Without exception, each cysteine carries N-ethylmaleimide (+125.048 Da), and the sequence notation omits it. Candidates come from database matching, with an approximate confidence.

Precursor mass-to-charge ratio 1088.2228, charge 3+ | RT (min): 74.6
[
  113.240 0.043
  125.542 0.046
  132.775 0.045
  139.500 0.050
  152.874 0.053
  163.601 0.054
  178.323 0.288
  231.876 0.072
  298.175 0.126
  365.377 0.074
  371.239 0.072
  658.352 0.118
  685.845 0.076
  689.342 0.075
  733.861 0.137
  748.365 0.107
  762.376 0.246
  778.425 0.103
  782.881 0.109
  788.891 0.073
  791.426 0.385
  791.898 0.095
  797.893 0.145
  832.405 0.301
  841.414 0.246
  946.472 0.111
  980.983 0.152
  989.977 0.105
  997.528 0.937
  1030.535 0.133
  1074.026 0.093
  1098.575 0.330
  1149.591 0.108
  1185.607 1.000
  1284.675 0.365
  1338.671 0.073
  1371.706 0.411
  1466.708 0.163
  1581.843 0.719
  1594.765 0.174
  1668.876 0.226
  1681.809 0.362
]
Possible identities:
- VPSPHLFSPTSSTGAGASPLSVSTPELEASPVR | good
Modified residues: none
Molecular formula: C143H228N38O49
Monoisotopic mass: 3261.6517 Da
Error: -1.6 ppm
Explained intensity: 78%
Bonds covered: 13 of 32
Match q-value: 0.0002
Source protein: protein-tyrosine-phosphatase (AAT19DRAFT_16437, A0A2T0A3E2)
Protein positions: 930-962
Organism: Rhodotorula toruloides
Observed mass: 3261.647 Da
Residues the ladder does not order: V1-F7, S8-T13, G14-A15, P19-L20, P25-L27, E28-S30, P31-R33
What each peak is: internal SPL (298.175), y3 (371.239), y6 (658.352), b14-18^2+ (689.342), b15^2+ (733.861), b16^2+ (762.376), b7 (778.425), b17-18^2+ (788.891), y15^2+ (791.426), b17^2+ (797.893), b18-18^2+ (832.405), b18^2+ (841.414), b20^2+ (946.472), b21-18^2+ (980.983), y9 (997.528), y10 (1098.575), y11 (1185.607), y12 (1284.675), b13 (1338.671), y13 (1371.706), y15 (1581.843), y16 (1668.876), b18 (1681.809)

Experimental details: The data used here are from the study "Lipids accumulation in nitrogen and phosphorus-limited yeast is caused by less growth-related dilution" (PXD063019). The study covers Yarrowia lipolytica and Rhodotorula toruloides. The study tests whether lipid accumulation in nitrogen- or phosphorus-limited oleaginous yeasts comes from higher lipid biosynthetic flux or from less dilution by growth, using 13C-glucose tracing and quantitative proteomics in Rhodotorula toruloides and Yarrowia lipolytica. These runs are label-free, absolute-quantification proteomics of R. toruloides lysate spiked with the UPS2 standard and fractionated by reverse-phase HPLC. Recorded for this sample: strain: IFO0880; material: cells; method: label-free data-dependent acquisition, Orbitrap Fusion Lumos. The digestion used trypsin. The data were collected using HCD fragmentation.